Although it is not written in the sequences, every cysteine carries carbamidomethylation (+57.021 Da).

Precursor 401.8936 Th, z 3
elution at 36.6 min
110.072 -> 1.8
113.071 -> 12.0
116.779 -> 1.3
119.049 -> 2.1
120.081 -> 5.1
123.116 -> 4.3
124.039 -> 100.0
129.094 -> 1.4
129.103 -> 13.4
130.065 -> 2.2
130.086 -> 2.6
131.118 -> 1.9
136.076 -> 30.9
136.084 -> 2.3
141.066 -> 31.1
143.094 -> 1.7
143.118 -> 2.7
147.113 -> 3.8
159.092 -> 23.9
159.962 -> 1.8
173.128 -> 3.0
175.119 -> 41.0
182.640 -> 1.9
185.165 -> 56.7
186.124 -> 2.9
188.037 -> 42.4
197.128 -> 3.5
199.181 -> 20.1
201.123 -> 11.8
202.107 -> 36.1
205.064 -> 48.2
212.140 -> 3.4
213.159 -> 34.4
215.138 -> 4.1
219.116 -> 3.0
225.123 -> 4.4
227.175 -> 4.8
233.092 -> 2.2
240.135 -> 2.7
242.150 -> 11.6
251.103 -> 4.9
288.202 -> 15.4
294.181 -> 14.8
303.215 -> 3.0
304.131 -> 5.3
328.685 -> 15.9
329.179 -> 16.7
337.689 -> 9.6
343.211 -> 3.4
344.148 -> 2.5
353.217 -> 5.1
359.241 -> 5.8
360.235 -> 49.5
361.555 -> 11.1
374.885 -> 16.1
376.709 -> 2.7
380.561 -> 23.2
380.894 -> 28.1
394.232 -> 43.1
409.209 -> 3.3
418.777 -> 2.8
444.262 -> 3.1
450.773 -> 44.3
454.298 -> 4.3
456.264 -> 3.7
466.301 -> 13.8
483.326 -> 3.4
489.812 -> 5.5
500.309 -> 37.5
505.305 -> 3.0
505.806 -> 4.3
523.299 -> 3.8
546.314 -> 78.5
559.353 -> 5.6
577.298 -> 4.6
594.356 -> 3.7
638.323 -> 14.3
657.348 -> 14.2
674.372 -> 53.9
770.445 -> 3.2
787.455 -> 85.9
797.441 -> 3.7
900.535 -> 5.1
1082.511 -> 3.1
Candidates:
  GM(+15.99)VILQWGKR [confident, 99%]
Modifications: oxidation on M2
Molecular formula: C54H90N16O13S
Calculated monoisotopic mass: 1202.6594 Da
Species: Homo sapiens
Observed mass: 1202.659 Da
Peak annotations: 175.119 [y(1)], 303.215 [y(2)], 360.235 [y(3)], 546.314 [y(4)], 674.372 [y(5)], 337.689 [y(5)^2+], 787.455 [y(6)], 394.232 [y(6)^2+], 900.535 [y(7)], 450.773 [y(7)^2+], 500.309 [y(8)^2+], 205.064 [b(2)], 304.131 [b(3)], 343.211 [y(3)-NH3], 657.348 [y(5)-NH3], 329.179 [y(5)-NH3^2+], 141.066 [b(2)-CH4SO], 240.135 [b(3)-CH4SO], 353.217 [b(4)-CH4SO], 466.301 [b(5)-CH4SO], 380.561 [parent-CH4SO^3+], 185.165 [internal VI-CO], 186.124 [internal GK], 199.181 [internal IL-CO], 213.159 [internal VI], 227.175 [internal IL], 242.150 [internal LQ], 159.092 [imm(W)], 380.894 [parent-CH4SO^3+ M+1]

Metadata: Sample organism: Homo sapiens. Digestion protease: trypsin. Ion dissociation was performed by HCD.